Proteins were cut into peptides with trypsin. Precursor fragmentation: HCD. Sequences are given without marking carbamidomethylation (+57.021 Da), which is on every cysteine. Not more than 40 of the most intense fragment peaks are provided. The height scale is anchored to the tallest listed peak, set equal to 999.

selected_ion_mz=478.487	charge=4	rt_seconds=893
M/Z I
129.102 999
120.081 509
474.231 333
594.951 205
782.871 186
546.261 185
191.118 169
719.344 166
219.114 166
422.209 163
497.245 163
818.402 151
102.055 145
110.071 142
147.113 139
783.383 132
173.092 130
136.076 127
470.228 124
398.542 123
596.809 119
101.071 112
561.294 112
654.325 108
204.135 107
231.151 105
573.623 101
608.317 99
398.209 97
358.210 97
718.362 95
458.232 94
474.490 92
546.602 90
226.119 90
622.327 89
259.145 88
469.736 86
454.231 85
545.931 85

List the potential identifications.
KFAEQDAKEEANKAM[Oxidation]GK
P(correct): 0.99

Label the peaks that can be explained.
101.071 -> immonium Q, 102.055 -> immonium E, 120.081 -> immonium F, 129.102 -> y1-H2O, 147.113 -> y1, 191.118 -> int. FA-CO, 204.135 -> y2, 219.114 -> int. FA, 259.145 -> b2-NH3, 358.210 -> y4-CH4SO, 398.209 -> y11+++, 398.542 -> y11+++ 13C, 422.209 -> y4, 458.232 -> b4-H2O, 474.231 -> p-NH3++++, 497.245 -> y9++, 545.931 -> y15+++, 561.294 -> y10++, 594.951 -> y16+++, 596.809 -> y11++, 622.327 -> y12-CH4SO++, 654.325 -> y12++, 718.362 -> y7-NH3, 719.344 -> b6, 782.871 -> y14++, 818.402 -> y15++

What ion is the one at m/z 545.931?
It is y15+++ at m/z 545.931: the last 15 residues (AEQDAKEEANKAMGK), charge 3+.